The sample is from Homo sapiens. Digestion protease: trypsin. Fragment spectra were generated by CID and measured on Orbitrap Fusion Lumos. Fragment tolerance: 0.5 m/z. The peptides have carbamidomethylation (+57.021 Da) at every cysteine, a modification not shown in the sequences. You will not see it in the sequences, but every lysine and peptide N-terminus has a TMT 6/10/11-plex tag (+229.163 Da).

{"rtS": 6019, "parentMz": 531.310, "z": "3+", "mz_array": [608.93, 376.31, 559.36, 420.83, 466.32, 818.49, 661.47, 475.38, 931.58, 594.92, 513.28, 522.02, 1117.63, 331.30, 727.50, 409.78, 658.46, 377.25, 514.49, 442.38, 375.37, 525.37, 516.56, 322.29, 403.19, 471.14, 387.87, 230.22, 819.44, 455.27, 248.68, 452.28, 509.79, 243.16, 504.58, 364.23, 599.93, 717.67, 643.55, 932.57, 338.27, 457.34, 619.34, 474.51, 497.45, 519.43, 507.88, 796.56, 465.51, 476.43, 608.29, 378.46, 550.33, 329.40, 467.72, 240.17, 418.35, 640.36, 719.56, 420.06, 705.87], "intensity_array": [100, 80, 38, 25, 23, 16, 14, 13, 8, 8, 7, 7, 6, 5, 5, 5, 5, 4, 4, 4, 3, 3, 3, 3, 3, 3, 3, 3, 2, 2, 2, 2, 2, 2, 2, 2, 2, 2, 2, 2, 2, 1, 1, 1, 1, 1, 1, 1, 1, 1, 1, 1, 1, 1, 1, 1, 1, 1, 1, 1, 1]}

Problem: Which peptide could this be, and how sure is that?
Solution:
* VLSECIEGVK	near certain, 99%

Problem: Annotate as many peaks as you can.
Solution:
y4++ 331.30
y1 376.31
y1 iso1 377.25
y5++ 387.87
b5++ 409.78
b2 442.38
b6++ 466.32
y2 475.38
y2 iso1 476.43
b7-H2O++ 522.02
p-H2O+++ 525.37
b8++ 559.36
b9++ 608.93
b4 658.46
y4 661.47
b5 818.49
b5 iso1 819.44
b6 931.58
b6 iso1 932.57
b8 1117.63